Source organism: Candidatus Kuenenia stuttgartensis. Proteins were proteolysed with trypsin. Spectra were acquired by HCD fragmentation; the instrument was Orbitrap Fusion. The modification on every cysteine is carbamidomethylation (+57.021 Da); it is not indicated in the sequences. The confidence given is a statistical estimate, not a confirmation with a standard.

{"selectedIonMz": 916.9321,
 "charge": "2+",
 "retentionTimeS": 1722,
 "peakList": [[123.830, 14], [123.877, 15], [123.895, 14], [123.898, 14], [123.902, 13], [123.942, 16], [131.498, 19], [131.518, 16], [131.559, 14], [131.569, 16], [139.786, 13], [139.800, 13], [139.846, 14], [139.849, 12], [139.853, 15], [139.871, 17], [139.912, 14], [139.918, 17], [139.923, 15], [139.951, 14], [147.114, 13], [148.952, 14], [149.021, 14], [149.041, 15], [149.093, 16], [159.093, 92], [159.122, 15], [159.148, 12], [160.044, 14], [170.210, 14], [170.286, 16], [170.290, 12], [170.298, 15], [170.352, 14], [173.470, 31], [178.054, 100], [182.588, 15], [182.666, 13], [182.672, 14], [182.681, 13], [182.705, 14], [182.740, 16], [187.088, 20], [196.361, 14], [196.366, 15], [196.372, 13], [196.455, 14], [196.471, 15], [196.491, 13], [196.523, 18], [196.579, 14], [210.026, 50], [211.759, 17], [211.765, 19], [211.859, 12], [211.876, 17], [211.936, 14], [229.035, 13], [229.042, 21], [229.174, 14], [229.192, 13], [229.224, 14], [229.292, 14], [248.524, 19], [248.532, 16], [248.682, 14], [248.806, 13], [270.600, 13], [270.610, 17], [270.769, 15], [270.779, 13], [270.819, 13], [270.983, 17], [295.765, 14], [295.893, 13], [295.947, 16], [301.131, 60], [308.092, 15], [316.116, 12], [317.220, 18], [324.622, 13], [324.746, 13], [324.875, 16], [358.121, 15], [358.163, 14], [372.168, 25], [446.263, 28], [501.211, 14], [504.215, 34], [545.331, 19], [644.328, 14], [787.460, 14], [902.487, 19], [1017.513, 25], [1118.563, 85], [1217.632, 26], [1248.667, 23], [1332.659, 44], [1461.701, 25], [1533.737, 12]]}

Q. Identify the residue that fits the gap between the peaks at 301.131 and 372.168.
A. Delta = 71.037; match: alanine (A) (residue mass 71.037).

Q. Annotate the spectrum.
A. 147.114 is y1, 317.220 is y3, 446.263 is y4, 545.331 is y5, 787.460 is y7, 902.487 is y8, 1017.513 is y9, 1118.563 is y10, 1217.632 is y11, 1332.659 is y12, 1461.701 is y13, 301.131 is b3, 372.168 is b4, 501.211 is b5, 316.116 is internal-AED, 358.163 is internal-DEL, 159.093 is imm. W

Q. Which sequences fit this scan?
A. GGWAEDVTDDELVEGIK
Confidence: 0.99

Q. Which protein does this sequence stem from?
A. Threonine synthase (thrC, Q1PUL7, Kuenenia stuttgartiensis), residues 326 to 342.